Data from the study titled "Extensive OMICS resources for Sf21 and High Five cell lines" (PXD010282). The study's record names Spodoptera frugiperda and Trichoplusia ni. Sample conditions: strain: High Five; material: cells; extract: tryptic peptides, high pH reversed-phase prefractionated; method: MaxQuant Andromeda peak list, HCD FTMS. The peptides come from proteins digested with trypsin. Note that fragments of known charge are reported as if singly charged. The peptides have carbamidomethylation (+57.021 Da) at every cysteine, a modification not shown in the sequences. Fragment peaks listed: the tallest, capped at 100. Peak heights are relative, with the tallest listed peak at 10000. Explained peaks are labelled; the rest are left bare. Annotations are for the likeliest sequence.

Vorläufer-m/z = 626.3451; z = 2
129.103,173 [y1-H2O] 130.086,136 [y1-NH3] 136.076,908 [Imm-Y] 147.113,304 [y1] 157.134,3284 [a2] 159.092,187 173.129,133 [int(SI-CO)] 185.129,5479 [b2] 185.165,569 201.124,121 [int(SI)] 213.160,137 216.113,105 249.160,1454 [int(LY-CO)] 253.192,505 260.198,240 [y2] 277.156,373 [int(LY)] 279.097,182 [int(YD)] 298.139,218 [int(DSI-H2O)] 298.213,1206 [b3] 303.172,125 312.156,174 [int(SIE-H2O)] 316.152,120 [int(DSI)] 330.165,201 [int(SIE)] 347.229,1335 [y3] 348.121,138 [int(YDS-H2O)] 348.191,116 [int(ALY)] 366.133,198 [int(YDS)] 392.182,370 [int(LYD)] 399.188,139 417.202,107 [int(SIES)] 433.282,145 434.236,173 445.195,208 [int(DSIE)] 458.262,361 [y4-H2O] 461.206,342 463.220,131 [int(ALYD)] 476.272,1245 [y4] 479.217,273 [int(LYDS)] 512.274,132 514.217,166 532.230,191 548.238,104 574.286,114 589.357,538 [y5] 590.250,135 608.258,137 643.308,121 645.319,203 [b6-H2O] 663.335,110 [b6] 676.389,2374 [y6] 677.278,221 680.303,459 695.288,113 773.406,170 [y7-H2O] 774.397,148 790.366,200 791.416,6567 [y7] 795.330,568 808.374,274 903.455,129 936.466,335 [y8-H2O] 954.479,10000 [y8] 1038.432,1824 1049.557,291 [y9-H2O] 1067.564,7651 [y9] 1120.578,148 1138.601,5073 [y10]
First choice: IALYDSIESLK (99%)
Chemical formula: C57H94N12O19; Precursor mass error: -0.1 ppm; Cleavages seen: 10 of 10; Precursor neutral mass: 1250.676 Da